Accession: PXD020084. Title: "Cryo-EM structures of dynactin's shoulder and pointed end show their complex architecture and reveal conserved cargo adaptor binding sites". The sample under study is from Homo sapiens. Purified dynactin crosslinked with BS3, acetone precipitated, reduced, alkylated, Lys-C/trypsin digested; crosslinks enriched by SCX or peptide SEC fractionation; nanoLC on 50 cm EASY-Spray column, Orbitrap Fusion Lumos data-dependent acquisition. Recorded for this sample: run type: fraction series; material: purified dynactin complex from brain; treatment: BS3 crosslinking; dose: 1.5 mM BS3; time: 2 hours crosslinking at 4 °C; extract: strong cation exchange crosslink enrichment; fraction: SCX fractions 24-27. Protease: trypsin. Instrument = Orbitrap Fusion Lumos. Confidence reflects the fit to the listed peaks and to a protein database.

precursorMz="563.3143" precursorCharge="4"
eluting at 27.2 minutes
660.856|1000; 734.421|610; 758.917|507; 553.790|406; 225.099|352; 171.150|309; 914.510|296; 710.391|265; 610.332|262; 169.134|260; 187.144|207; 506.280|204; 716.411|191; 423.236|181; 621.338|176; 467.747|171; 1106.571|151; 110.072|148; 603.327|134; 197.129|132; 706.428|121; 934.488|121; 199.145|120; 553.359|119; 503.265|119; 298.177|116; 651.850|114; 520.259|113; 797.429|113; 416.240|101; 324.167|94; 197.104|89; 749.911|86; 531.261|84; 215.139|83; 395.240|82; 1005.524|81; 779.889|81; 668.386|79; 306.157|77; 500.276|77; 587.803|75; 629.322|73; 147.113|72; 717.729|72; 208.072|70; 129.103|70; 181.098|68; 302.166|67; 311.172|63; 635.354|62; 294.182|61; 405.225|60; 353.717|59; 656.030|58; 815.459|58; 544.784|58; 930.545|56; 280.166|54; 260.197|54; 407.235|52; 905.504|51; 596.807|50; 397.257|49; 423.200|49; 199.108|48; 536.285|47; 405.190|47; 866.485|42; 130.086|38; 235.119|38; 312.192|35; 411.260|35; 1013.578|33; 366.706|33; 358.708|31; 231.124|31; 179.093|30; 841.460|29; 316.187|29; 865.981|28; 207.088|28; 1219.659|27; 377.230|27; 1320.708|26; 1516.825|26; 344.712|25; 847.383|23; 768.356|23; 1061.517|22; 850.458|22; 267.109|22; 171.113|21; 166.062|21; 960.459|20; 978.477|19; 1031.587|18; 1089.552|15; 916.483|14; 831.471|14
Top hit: VVSHPTLPVTITAHEDRHIK
Confidence: firm, 99%
Elemental formula: C100H164N30O29; Monoisotopic mass: 2249.2280 Da; Explained intensity: 88%; Backbone bonds with an ion: 18 of 19; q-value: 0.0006; Order taken from the database: S3-H4
Peak assignments: 660.856 is y11^2; 734.421 is b7; 758.917 is y13^2; 553.790 is y9^2; 225.099 is int. SH; 171.150 is a2; 914.510 is y16^2; 710.391 is y12^2; 610.332 is y10^2; 169.134 is int. PV-CO; 187.144 is int. TL-CO; 506.280 is y13^3; 716.411 is b7-H2O; 423.236 is b4; 621.338 is b6; 467.747 is y7^2; 1106.571 is y9; 110.072 is imm(H); 603.327 is b6-H2O; 197.129 is int. PV; 706.428 is a7; 934.488 is y7; 199.145 is b2; 553.359 is y4; 503.265 is y8^2; 298.177 is int. PVT; 651.850 is y11-H2O^2; 797.429 is y6; 416.240 is b8^2; 324.167 is int. VSH; 197.104 is int. SH-CO; 749.911 is y13-H2O^2; 215.139 is int. TL; 395.240 is a4; 1005.524 is y8; 668.386 is y5; 306.157 is int. VSH-H2O; 147.113 is y1; 717.729 is y19^3; 129.103 is y1-H2O; 181.098 is int. PT-H2O; 302.166 is b6-H2O^2; 311.172 is b6^2; 294.182 is int. PTL-H2O; 405.225 is b4-H2O; 815.459 is y14^2; 544.784 is y9-H2O^2; 930.545 is b9; 280.166 is int. PVT-H2O; 260.197 is y2; 407.235 is b8-H2O^2; 905.504 is y16-H2O^2; 397.257 is y3; 423.200 is int. SHPT; 199.108 is int. PT; 866.485 is y15^2 iso1; 130.086 is y1-NH3; 235.119 is int. HP; 312.192 is int. PTL; 411.260 is int. TLPV; 1013.578 is b10-H2O; 358.708 is b7-H2O^2; 316.187 is int. TIT; 865.981 is y15^2; 207.088 is int. SH-H2O; 1219.659 is y10; 1320.708 is y11; 1516.825 is y13; 267.109 is int. HE; 171.113 is int. PT-CO; 1031.587 is b10; 1089.552 is y9-NH3; 916.483 is y7-H2O; 831.471 is b8